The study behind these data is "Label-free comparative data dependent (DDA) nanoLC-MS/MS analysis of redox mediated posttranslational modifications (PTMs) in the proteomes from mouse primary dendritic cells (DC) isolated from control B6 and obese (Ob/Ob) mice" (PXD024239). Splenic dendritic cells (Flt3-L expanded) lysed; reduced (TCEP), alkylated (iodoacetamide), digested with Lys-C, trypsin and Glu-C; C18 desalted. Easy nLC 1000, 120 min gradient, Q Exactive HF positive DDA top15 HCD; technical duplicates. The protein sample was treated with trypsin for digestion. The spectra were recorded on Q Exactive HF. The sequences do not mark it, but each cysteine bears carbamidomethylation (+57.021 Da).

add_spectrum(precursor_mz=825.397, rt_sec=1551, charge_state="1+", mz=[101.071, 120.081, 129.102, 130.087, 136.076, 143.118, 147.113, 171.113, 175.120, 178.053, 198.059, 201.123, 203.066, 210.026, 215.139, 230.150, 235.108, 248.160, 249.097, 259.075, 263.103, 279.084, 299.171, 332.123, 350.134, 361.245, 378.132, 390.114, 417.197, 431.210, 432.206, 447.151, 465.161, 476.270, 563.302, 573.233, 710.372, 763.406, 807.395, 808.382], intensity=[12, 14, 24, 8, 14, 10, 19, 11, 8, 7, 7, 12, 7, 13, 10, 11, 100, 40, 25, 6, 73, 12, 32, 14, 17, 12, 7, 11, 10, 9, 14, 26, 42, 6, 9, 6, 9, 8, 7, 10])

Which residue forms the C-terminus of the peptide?
Lysine, i.e. K.

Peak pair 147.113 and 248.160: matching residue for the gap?
A difference of 101.047 is observed; it matches threonine (T), residue mass 101.048.

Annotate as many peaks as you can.
F immonium = 120.081, y1-H2O = 129.102, y1 = 147.113, internal SD = 203.066, internal IT = 215.139, y2-H2O = 230.150, a2 = 235.108, y2 = 248.160, b2 = 263.103, b3 = 350.134, y3 = 361.245, internal SDIT = 417.197, b4-H2O = 447.151, b4 = 465.161, y4 = 476.270, y5 = 563.302, y6 = 710.372, p-H2O = 807.395

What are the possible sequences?
DFSDITK (99%)